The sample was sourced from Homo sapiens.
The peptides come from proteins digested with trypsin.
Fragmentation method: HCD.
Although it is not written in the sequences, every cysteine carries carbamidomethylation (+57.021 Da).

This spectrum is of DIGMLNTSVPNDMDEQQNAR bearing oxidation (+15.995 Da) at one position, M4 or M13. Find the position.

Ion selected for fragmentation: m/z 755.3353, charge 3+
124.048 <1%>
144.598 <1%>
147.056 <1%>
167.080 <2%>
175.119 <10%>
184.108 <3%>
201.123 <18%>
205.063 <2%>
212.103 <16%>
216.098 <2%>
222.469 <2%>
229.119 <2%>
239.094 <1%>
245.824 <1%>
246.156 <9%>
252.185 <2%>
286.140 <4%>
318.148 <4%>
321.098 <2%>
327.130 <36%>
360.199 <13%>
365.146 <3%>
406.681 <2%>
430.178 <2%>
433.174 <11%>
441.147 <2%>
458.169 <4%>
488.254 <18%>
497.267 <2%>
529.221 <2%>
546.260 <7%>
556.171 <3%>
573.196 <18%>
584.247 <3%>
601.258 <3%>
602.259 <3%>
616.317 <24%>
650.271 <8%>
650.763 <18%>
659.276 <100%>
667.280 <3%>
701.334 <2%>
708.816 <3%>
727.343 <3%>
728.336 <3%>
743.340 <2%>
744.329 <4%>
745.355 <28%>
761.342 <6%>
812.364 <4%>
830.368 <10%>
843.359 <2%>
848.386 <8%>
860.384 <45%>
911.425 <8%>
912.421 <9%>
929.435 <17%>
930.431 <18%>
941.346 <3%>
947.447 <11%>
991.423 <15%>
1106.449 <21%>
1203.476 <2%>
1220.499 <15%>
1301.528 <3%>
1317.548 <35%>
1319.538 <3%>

M4 bears the modification, and the peptide is DIGM[Oxidation]LNTSVPNDMDEQQNAR. It is M4, and not M13, that fits y11++ at 659.276, y9+ at 1106.449 and y11+ at 1317.548.

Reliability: near certain, 99%
Identified fragments:
y1+: 175.119
internal PN-CO: 184.108
a2+: 201.123
internal GM[Oxidation]: 205.063
internal PN: 212.103
internal NT: 216.098
b2+: 229.119
y2+: 246.156
b3+: 286.140
internal IGM[Oxidation]: 318.148
internal PND: 327.130
y3+: 360.199
b4+: 433.174
internal PNDM: 458.169
y4+: 488.254
b5+: 546.260
internal PNDMD: 573.196
y5+: 616.317
y11-H2O++: 650.271
y11-NH3++: 650.763
y11++: 659.276
y12++: 708.816
y6-H2O+: 727.343
y6-NH3+: 728.336
b7-H2O+: 743.340
b7-NH3+: 744.329
y6+: 745.355
b7+: 761.342
b8-H2O+: 830.368
y7-NH3+: 843.359
b8+: 848.386
y7+: 860.384
b9-H2O+: 929.435
b9-NH3+: 930.431
b9+: 947.447
y8+: 991.423
y9+: 1106.449
y10-NH3+: 1203.476
y10+: 1220.499
y11+: 1317.548